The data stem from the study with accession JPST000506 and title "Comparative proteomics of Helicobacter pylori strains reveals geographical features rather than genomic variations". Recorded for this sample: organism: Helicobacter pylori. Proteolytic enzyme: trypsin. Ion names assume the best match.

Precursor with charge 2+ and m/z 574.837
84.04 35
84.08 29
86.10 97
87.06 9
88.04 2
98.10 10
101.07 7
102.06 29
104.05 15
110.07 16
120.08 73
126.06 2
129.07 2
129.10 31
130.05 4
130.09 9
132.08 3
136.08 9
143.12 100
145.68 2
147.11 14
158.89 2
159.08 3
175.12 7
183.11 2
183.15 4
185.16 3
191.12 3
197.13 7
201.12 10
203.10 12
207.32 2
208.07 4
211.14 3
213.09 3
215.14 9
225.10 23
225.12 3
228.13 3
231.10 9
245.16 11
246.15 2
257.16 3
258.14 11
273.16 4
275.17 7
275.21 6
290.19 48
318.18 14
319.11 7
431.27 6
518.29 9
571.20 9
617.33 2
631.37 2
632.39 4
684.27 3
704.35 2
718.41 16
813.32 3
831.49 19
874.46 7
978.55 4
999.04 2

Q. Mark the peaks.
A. y_1 +K 147.11, y_2 +Q 275.17, y_8 831.49, y_9 +F 978.55, b_2 +[+57.0215]-LF 318.18, b_3 +L 431.27, b_4 +S 518.29, b_5 +I 631.37, b_6 +S 718.41, y_1-H2O 129.10, y_1-NH3 130.09, y_2-H2O 257.16, y_2-NH3 258.14, a_1 143.12, a_2 290.19, int LS-H2O 183.11, int LS 201.12, int VQ 228.13, imm. Q-NH3 84.04, imm. K-NH3 84.08, imm. L/I 86.10, imm. Q 101.07, imm. F 120.08

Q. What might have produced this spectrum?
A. [+57.0215]-LFLSISGVQK
Certainty: 85%

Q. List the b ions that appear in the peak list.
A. b2, b3, b4, b5 and b6.